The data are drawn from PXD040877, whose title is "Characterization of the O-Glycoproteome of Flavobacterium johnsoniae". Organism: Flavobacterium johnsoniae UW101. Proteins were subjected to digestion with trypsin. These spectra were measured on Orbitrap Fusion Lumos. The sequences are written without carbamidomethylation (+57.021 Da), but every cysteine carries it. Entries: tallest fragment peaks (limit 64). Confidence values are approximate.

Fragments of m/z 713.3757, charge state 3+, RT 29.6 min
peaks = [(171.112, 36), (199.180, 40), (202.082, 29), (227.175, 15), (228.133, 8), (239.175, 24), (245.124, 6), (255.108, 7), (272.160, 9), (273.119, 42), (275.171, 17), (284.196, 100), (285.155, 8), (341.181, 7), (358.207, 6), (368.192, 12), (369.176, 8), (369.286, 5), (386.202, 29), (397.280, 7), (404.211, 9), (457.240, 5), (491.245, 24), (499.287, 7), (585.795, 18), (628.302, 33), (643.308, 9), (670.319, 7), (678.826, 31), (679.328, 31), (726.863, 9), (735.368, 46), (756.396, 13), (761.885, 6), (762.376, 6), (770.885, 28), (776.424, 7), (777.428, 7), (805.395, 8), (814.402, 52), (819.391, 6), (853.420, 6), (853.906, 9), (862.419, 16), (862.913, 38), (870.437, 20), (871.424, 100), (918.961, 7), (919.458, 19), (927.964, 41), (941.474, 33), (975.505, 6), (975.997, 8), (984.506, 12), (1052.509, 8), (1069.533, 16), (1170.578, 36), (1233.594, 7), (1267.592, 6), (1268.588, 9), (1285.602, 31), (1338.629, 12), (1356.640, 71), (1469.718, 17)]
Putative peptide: GLLINSAIADTQANKHSEGAK (confidence 0.99)
PTMs: none; Molecular formula: C90H152N28O32; Backbone bonds with an ion: 17 of 20; Protein match: Tetratricopeptide TPR_2 repeat protein (Fjoh_2585, A5FGQ1); Location: 119-139; Organism: Flavobacterium johnsoniae; Neutral mass: 2137.105 Da; Order not fixed by the main ion series: G1-L2, G19-K21
Labelled peaks: 871.424 -> y17^2+, 284.196 -> b3, 1356.640 -> y13, 814.402 -> y16^2+, 735.368 -> y14^2+, 273.119 -> NSA internal, 927.964 -> y18^2+, 199.180 -> LL-28 internal, 862.913 -> y17-17^2+, 171.112 -> b2, 1170.578 -> y11, 941.474 -> y9, 628.302 -> y6, 679.328 -> y13^2+ M+1, 678.826 -> y13^2+, 1285.602 -> y12, 202.082 -> NS internal, 386.202 -> y4-18, 770.885 -> y15^2+, 491.245 -> y5, 870.437 -> y8, 919.458 -> y18-17^2+, 585.795 -> y11^2+, 1469.718 -> y14, 275.171 -> y3, 862.419 -> y17-18^2+, 1069.533 -> y10, 227.175 -> LL internal, 756.396 -> y7, 1338.629 -> y13-18, 984.506 -> y19^2+, 643.308 -> y12^2+, 404.211 -> y4, 272.160 -> SAI internal, 1268.588 -> y12-17, 805.395 -> y16-18^2+, 228.133 -> IN internal, 975.997 -> y19-17^2+, 1052.509 -> y10-17, 397.280 -> b4, 918.961 -> y18-18^2+, 255.108 -> NSA-18 internal, 670.319 -> y13-17^2+, 853.420 -> y8-17, 762.376 -> y15-17^2+, 1267.592 -> y12-18, 975.505 -> y19-18^2+, 761.885 -> y15-18^2+, 369.286 -> a4